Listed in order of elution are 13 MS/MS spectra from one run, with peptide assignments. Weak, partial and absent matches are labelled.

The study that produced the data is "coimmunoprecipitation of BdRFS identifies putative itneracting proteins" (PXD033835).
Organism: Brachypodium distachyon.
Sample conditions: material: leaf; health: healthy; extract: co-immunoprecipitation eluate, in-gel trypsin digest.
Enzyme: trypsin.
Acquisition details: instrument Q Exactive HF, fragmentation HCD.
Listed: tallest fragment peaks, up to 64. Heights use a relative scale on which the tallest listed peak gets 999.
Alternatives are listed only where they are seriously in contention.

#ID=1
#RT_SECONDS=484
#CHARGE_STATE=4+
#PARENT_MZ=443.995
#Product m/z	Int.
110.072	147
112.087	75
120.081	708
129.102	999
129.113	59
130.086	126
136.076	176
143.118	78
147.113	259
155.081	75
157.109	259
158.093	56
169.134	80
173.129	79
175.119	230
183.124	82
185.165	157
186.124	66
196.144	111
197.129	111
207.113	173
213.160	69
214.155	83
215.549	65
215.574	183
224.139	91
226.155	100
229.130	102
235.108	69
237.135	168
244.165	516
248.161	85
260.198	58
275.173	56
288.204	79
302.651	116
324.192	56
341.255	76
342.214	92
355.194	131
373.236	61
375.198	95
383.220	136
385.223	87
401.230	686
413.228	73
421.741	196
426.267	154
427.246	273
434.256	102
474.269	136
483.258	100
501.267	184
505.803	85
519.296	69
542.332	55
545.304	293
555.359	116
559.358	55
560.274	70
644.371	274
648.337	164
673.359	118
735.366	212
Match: KLVNSKDGPVSFEQPK [confident]
Molecular formula: C79H129N21O25
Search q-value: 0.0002
Fragment assignments: F immonium 120.081, y1-H2O 129.102, y1-NH3 130.086, y1 147.113, y2-H2O 226.155, y2 244.165, b3 341.255, y3-NH3 355.194, b8-NH3²⁺ 413.228, b8²⁺ 421.741, y4-H2O 483.258, y4 501.267, b5 542.332, int PVSFE 560.274, y5 648.337, y6 735.366

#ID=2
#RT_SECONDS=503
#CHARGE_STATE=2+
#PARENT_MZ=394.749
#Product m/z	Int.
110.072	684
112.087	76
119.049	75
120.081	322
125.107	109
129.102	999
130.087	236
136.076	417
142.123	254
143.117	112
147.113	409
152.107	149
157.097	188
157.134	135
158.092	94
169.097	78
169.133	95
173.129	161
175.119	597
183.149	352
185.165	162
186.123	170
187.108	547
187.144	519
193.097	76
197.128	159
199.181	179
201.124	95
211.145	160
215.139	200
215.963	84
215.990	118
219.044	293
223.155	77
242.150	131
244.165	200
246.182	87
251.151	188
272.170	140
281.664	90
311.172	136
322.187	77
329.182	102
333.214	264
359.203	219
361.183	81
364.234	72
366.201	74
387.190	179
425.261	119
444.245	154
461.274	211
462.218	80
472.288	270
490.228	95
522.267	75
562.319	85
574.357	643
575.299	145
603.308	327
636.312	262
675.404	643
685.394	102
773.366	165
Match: LTLQSVK [confident]
Molecular formula: C35H65N9O11
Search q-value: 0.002
Fragment assignments: y1-H2O 129.102, y1-NH3 130.087, y1 147.113, a2 187.144, b2-H2O 197.128, b2 215.139, y2 246.182, int LQS-H2O 311.172, int LQS 329.182, y3 333.214, y4-NH3 444.245, y4 461.274, y5 574.357, y6 675.404

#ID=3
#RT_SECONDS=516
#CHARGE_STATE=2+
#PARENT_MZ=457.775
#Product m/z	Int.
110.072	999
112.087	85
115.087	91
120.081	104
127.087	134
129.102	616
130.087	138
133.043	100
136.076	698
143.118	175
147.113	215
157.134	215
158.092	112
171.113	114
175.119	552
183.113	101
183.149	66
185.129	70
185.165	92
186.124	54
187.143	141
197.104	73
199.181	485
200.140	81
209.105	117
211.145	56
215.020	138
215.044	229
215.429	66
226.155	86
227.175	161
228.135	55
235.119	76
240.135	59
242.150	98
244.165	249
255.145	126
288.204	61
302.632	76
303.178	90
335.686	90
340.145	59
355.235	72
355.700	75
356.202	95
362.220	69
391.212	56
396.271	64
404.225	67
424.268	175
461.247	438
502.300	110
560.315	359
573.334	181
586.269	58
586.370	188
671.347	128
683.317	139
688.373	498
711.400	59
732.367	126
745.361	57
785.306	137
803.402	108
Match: LLQVGTGAR [fairly confident]
Molecular formula: C39H71N13O12
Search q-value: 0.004
Fragment assignments: R-NH3 immonium 112.087, y1-NH3 158.092, y1 175.119, a2 199.181, b2 227.175, y3 303.178, y7-H2O²⁺ 335.686, b3 355.235, y4 404.225, y5 461.247, y6 560.315, y7-NH3 671.347, y7 688.373

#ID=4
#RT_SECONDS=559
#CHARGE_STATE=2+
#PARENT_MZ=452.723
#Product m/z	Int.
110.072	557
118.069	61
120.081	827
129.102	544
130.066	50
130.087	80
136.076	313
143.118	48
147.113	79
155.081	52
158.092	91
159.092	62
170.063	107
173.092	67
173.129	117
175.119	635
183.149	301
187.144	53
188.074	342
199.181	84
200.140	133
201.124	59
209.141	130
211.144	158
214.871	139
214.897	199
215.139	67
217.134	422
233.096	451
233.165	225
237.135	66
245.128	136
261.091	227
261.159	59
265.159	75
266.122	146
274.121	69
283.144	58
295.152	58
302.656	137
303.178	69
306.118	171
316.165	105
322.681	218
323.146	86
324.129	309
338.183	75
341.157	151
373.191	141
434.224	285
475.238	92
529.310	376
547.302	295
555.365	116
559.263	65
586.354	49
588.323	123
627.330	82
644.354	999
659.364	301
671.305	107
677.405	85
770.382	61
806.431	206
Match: MEPLMQR [fairly confident]
Molecular formula: C37H65N11O11S2
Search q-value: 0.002
Fragment assignments: y1-NH3 158.092, y1 175.119, a2 233.096, b2 261.091, y2 303.178, y5²⁺ 322.681, int LMQ 373.191, y4 547.302, y5-NH3 627.330, y5 644.354

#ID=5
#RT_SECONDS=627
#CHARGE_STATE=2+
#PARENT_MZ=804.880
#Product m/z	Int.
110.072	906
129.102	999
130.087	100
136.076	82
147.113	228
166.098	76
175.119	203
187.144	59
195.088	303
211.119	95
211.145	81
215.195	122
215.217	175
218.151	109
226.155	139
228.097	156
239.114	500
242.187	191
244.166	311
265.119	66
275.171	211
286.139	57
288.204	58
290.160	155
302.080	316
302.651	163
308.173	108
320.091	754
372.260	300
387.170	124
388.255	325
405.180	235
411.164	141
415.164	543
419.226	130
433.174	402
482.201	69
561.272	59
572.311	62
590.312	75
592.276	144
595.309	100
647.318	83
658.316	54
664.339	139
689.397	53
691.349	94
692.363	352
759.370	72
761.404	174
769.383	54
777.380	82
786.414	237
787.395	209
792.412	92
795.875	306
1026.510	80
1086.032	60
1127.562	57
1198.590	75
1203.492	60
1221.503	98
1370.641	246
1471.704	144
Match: HTGDATSFTTSDLGAK [confident]
Molecular formula: C67H105N19O27
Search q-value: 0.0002
Fragment assignments: H immonium 110.072, y1-H2O 129.102, y1-NH3 130.087, y1 147.113, a2 211.119, y2 218.151, b2 239.114, y3 275.171, int DLG 286.139, y4 388.255, b4 411.164, b5 482.201, y6-H2O 572.311, y6 590.312, y7 691.349, y8 792.412, precursor-H2O²⁺ 795.875, y10 1026.510, y11 1127.562, y12 1198.590, b12-H2O 1203.492, b12 1221.503, y14 1370.641, y15 1471.704

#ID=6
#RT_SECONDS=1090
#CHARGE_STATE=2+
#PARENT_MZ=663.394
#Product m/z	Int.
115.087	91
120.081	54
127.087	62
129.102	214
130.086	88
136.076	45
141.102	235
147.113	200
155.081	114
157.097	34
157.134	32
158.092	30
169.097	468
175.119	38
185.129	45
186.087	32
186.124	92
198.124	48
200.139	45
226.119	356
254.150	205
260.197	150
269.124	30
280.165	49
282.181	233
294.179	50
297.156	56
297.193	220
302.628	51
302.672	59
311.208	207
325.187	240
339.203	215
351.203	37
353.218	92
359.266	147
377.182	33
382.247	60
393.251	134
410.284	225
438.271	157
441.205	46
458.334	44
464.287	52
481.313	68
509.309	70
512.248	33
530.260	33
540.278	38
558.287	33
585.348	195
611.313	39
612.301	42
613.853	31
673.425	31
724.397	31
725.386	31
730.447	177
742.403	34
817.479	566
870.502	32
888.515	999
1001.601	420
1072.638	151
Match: VGPALASGNTVVLK [confident]
Molecular formula: C59H104N16O18
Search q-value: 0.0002
Fragment assignments: int GP-CO 127.087, a2 129.102, y1-NH3 130.086, int PA-CO 141.102, y1 147.113, int GP 155.081, b2 157.097, int AL-CO 157.134, int PA 169.097, int AL 185.129, int GPA 226.119, b3 254.150, y2 260.197, int PAL 282.181, a4 297.193, b4 325.187, int GPAL 339.203, int PALA 353.218, y3 359.266, b5 438.271, y4 458.334, a6 481.313, b6 509.309, y12²⁺ 585.348, y6 673.425, y7 730.447, y8 817.479, y9-H2O 870.502, y9 888.515, y10 1001.601, y11 1072.638

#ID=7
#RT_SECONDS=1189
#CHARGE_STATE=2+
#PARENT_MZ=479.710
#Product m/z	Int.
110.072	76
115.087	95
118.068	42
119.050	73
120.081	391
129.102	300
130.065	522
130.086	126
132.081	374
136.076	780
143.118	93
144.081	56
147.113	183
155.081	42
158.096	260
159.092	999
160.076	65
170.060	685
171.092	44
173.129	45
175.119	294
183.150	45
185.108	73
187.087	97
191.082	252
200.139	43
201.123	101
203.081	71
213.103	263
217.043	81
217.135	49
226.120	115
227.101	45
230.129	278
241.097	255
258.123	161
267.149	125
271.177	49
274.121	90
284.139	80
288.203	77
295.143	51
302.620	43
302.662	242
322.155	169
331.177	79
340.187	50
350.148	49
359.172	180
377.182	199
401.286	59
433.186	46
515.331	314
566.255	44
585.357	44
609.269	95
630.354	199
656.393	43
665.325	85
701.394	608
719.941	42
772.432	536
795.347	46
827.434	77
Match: unknown
Some peaks fit a peptide that may have been co-isolated: WAADNLLR [z=2] - y1 175.119, b2 258.123, y2 288.203, y3 401.286, y4 515.331, y5 630.354, y6 701.394, y7 772.432

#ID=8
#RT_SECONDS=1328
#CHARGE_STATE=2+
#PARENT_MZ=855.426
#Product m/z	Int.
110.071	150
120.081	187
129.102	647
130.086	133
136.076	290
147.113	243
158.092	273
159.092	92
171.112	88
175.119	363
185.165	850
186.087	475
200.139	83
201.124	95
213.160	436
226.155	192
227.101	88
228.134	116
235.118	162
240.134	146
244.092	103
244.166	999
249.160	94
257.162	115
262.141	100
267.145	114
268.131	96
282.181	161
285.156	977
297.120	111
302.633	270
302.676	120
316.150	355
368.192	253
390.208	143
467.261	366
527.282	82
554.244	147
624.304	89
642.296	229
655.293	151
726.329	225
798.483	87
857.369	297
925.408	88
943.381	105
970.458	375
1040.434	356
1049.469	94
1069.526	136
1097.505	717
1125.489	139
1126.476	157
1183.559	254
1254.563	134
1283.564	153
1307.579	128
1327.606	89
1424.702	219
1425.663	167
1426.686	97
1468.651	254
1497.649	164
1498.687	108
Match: VIENANVIMATYEDK [confident]
Molecular formula: C74H120N18O26S
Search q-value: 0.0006
Fragment assignments: y1-H2O 129.102, y1-NH3 130.086, Y immonium 136.076, y1 147.113, a2 185.165, b2 213.160, y2 262.141, int ANV 285.156, b5 527.282, y4 554.244, b6-NH3 624.304, y5 655.293, y6 726.329, y7 857.369, y8 970.458, y9 1069.526, y10 1183.559

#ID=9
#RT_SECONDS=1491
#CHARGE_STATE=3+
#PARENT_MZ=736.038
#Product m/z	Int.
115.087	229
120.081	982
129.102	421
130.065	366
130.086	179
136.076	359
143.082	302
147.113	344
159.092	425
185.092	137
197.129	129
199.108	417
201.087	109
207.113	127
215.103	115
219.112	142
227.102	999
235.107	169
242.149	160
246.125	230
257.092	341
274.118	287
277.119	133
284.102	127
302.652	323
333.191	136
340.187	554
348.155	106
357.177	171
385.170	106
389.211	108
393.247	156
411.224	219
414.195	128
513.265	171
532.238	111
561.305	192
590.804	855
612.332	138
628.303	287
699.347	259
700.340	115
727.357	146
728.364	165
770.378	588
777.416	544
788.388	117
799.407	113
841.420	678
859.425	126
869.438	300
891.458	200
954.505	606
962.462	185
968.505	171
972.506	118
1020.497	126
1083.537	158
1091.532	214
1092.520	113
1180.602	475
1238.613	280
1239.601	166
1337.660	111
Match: AAVDPSTQVVFAENPSAEFVK [confident]
Molecular formula: C99H152N24O33
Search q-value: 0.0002
Fragment assignments: a2 115.087, F immonium 120.081, y1-H2O 129.102, y1-NH3 130.086, b2 143.082, y1 147.113, y3²⁺ 197.129, b3 242.149, int FAE 348.155, b4 357.177, int PSAE 385.170, y7²⁺ 389.211, y3 393.247, int PSTQV 513.265, int PSAEF 532.238, int PSTQVV 612.332, b8 770.378, y7 777.416, b9 869.438, y8 891.458, b10 968.505, y9 1020.497, y10 1091.532, y11 1238.613, y12 1337.660

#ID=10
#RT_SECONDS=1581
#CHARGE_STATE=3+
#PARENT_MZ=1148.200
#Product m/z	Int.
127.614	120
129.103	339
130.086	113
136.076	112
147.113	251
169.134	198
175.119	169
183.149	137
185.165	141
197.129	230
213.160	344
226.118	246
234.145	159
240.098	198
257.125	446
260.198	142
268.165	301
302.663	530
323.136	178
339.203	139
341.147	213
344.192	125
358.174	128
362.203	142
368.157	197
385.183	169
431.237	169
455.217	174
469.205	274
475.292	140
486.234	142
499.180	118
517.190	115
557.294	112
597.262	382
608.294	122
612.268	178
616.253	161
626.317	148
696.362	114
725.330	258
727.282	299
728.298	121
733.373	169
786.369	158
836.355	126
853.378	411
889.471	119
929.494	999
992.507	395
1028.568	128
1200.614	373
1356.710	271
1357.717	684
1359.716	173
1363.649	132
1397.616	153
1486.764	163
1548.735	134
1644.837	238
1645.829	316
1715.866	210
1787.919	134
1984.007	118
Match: [-17.0265]-QTQQQQQPQAEADDPFAANYGDVPVEEIQSK [confident]
Molecular formula: C147H220N40O56
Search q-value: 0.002
Fragment assignments: y1-H2O 129.103, y1-NH3 130.086, Y immonium 136.076, y1 147.113, y2 234.145, int AAN 257.125, y5²⁺ 302.663, b3-H2O 323.136, b3 341.147, y3-H2O 344.192, int TQQ 358.174, y3 362.203, int QQQ 385.183, int PVEE 455.217, b4 469.205, y4 475.292, int TQQQ 486.234, b5 597.262, b6 725.330, y6 733.373, b7-NH3 836.355, b7 853.378, y8 929.494, y9 1028.568, y11 1200.614, y14 1548.735

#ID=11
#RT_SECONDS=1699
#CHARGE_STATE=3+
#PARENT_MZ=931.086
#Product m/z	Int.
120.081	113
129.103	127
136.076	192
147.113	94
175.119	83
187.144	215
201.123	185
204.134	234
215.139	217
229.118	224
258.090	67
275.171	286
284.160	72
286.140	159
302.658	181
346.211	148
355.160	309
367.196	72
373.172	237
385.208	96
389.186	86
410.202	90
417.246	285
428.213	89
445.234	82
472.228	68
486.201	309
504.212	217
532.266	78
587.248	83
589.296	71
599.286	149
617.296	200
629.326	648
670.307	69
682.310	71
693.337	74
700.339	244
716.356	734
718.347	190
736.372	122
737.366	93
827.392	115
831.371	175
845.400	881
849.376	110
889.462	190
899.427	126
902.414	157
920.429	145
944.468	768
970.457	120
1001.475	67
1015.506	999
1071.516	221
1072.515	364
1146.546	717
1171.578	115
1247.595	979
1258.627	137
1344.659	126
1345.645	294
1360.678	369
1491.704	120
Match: YGDYTLQFADDFSYTDPVDGSTVSK [tentative]
Fragment assignments: F immonium 120.081, y1-H2O 129.103, Y immonium 136.076, y1 147.113, y9²⁺ 445.234, y7 693.337, y9 889.462
Probable co-eluting peptide: TLTSLSSVTAYGFDLER [z=2] - y1 175.119, b2 215.139, y3 417.246, y7 899.427, y8 970.457, y9 1071.516

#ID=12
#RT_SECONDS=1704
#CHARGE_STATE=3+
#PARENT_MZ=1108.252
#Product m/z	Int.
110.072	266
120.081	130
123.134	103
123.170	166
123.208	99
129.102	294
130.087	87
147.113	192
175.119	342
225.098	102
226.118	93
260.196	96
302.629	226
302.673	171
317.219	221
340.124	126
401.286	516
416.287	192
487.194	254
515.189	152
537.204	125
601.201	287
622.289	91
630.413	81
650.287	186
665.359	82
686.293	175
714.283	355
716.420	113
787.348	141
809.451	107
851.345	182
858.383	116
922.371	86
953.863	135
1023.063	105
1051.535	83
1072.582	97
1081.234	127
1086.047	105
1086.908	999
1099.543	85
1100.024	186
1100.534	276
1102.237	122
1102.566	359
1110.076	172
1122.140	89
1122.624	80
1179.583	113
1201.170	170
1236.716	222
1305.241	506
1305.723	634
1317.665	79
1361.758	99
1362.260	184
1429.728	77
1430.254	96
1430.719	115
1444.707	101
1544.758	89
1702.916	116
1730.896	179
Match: M[+15.9949]SGGDHIHAGTVVGKLEGEREITLGFVDLLR [fairly confident]
Molecular formula: C144H236N42O46S
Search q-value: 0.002
Fragment assignments: H immonium 110.072, F immonium 120.081, y1 175.119, y3 401.286, b6-CH4SO 537.204, b6 601.201, b7-CH4SO 650.287, a7 686.293, b7 714.283, y12²⁺ 716.420, b8-CH4SO 787.348, y14²⁺ 809.451, b8 851.345, b9-CH4SO 858.383, b9 922.371, y18²⁺ 1023.063, precursor-CH4SO³⁺ 1086.908, precursor-H2O³⁺ 1102.237, precursor-NH3³⁺ 1102.566, y20²⁺ 1122.140, y22²⁺ 1201.170, y24²⁺ 1305.241, y25²⁺ 1361.758, y25²⁺+i 1362.260

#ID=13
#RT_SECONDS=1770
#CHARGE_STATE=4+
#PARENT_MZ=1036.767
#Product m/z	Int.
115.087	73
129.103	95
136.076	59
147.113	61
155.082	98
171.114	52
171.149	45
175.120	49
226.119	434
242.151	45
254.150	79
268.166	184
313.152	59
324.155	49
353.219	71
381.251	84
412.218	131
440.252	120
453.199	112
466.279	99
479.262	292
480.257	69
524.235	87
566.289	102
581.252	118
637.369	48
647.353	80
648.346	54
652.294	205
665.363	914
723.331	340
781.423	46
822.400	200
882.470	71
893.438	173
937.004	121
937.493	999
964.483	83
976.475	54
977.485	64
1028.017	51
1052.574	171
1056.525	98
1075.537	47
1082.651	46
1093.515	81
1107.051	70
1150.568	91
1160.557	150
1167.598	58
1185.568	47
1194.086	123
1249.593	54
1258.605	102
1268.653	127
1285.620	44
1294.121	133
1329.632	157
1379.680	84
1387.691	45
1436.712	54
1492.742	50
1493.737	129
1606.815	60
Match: unidentified